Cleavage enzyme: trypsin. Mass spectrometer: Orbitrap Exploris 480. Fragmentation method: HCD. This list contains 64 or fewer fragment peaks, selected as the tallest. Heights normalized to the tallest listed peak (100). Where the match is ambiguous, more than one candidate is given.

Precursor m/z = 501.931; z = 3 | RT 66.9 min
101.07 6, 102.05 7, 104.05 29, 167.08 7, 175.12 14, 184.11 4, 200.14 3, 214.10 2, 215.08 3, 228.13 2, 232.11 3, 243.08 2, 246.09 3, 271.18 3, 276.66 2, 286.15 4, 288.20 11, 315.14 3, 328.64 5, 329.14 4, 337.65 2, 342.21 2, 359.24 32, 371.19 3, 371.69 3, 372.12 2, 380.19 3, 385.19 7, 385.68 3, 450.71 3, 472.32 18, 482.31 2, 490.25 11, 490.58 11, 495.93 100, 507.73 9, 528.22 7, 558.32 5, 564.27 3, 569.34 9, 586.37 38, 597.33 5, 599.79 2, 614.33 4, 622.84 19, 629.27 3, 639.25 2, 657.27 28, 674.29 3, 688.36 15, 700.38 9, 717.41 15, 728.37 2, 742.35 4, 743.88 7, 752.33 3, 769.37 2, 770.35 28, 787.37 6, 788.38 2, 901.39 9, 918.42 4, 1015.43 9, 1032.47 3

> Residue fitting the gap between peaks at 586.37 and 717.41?
Gap: 131.04 | Match: methionine (M) | Residue mass: 131.04

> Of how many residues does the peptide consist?
Residue count: 12.

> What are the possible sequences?
QMERELMNLAIR (prob. 0.99)

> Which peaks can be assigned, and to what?
mz,ion
101.07,a1+
102.05,imm. E
104.05,imm. M
175.12,y1+
200.14,internal NL-CO
228.13,internal NL
232.11,a2+
243.08,b2-NH3+
246.09,internal MN
271.18,y2-NH3+
286.15,internal ER
288.20,y2+
328.64,b5-H2O++
329.14,b5-NH3++
337.65,b5++
342.21,y3-NH3+
359.24,y3+
372.12,b3-NH3+
385.19,b6-H2O++
450.71,b7-H2O++
472.32,y4+
495.93,p-H2O+++
507.73,b8-H2O++
528.22,b4-NH3+
558.32,y9++
564.27,b9-H2O++
569.34,y5-NH3+
586.37,y5+
599.79,b10-H2O++
614.33,y10-NH3++
622.84,y10++
657.27,b5-NH3+
674.29,b5+
688.36,y11++
700.38,y6-NH3+
717.41,y6+
769.37,b6-H2O+
770.35,b6-NH3+
787.37,b6+
901.39,b7-NH3+
1015.43,b8-NH3+
1032.47,b8+

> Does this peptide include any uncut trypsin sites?
Cleavage did not occur after R4; the total is 1.

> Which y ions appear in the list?
y1, y2, y3, y4, y5, y6, y9, y10 and y11.

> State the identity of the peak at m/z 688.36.
The identity of the m/z 688.36 peak is y11++: the last 11 residues (MERELMNLAIR), charge 2+.